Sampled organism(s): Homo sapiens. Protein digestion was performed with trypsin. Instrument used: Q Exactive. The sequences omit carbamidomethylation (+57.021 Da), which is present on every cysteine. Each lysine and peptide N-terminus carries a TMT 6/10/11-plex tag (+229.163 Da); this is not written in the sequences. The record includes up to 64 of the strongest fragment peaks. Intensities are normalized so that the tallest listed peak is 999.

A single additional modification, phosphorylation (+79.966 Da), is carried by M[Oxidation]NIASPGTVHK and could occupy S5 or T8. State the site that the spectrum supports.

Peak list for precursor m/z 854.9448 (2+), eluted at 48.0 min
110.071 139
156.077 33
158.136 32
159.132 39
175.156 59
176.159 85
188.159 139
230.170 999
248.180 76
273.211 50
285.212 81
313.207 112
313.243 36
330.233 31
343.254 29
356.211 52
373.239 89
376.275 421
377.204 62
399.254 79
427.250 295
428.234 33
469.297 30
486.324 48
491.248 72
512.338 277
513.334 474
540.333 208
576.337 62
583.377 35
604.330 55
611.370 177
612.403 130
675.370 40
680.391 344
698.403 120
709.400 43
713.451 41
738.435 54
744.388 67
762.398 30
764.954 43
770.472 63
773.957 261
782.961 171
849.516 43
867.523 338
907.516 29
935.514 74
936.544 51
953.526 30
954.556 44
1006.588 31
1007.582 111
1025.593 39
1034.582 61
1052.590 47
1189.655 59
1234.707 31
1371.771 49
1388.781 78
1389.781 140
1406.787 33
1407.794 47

S5 is the modified position, so the peptide reads M[Oxidation]NIAS[Phospho]PGTVHK. The modification must be on S5, not on T8, to fit y4 at 713.451, y5 at 770.472 and y6 at 867.523.

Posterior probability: 0.99
Ion assignments:
- y1, 376.275
- y2, 513.334
- y3, 612.403
- y4, 713.451
- y5, 770.472
- y6, 867.523
- b1, 377.204
- b2, 491.248
- b3, 604.330
- b4, 675.370
- y6-H2O, 849.516
- y7-H3PO4, 936.544
- y8-H3PO4, 1007.582
- y10-H3PO4, 1234.707
- b2-CH4SO, 427.250
- b3-CH4SO, 540.333
- b4-CH4SO, 611.370
- b5-H3PO4, 744.388
- a3, 576.337
- immonium H, 110.071
- tag ion, 230.170